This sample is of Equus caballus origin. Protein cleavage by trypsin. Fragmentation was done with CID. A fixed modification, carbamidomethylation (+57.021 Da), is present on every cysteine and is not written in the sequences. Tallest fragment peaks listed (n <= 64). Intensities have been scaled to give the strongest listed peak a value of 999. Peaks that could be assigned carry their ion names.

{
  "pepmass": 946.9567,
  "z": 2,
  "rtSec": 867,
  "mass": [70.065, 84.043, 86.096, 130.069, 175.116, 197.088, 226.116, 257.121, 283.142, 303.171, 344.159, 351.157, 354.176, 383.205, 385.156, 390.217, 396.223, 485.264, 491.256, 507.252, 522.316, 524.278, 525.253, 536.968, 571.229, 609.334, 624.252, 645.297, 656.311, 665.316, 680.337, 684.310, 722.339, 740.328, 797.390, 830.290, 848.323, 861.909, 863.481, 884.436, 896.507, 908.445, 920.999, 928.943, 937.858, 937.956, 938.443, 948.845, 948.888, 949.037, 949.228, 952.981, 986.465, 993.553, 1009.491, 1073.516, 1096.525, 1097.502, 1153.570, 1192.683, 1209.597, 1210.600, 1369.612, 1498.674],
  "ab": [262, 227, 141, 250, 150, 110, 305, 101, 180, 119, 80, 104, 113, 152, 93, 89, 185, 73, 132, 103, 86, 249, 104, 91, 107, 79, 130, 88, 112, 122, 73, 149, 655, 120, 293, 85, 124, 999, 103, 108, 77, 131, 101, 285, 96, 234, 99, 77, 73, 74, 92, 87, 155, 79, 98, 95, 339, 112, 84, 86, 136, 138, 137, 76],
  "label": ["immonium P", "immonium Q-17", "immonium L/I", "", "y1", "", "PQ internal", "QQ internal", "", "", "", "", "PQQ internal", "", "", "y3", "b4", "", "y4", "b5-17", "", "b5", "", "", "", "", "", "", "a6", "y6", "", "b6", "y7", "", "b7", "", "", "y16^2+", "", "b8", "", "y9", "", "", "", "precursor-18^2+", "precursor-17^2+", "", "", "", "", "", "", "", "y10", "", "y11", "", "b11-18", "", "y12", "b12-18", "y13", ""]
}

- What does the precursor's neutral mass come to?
  Multiplying (m/z − 1.00728) by 2 gives a neutral mass of 1891.899 Da.

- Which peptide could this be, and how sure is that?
  IGPQQCISTSVGSSTSQR
Estimated confidence: 99%

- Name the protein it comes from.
  RAB2B, member RAS onco family (RAB2B, F7AWD2), residues 187 to 204.

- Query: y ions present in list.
  y1, y3, y4, y6, y7, y9, y10, y11, y12, y13 and y16.